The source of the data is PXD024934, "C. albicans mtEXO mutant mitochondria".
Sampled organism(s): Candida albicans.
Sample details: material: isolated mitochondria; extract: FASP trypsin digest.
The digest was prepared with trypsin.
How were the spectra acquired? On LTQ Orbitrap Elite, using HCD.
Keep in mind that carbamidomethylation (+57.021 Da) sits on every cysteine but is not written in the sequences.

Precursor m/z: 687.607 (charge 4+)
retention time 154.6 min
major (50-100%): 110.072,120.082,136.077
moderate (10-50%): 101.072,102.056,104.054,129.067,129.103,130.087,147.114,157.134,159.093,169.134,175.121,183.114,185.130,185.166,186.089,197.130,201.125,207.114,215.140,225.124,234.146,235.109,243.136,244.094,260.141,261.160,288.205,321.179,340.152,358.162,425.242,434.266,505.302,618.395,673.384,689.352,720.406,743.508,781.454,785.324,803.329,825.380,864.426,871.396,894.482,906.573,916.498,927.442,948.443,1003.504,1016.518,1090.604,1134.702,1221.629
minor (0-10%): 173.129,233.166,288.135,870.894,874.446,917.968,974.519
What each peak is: [(147.114, "y1 +K"), (234.146, "y2 +S"), (321.179, "y3 +S"), (434.266, "y4 +L"), (505.302, "y5 +A"), (618.395, "y6 +I"), (781.454, "y7 +Y"), (425.242, "y11+++"), (916.498, "y16++"), (803.329, "b7"), (870.894, "b15++"), (927.442, "b16++ +L"), (129.103, "y1-H2O"), (130.087, "y1-NH3"), (785.324, "b7-H2O"), (235.109, "a2"), (157.134, "int. IA-CO"), (173.129, "int. LS-CO"), (183.114, "int. LS-H2O"), (185.130, "int. IA"), (197.130, "int. TL-H2O"), (201.125, "int. LS"), (215.140, "int. TL"), (225.124, "int. EL-H2O"), (243.136, "int. EL"), (101.072, "imm. Q"), (102.056, "imm. E"), (110.072, "imm. H"), (120.082, "imm. F"), (136.077, "imm. Y"), (871.396, "b15++ isotope")]
Putative peptide: DFTHSNTLSTQELHELIYIALSSK (confidence 0.90)
Modified residues: none | Molecular formula: C122H191N31O41 | Intensity explained: 63% | Bonds covered: 12 of 23 | Protein: PCI domain-containing protein (TIF33, Q59TB4) | Neutral mass: 2746.399 Da | Order not shown by the fragments: D1-T7, S9-L13, H14-E15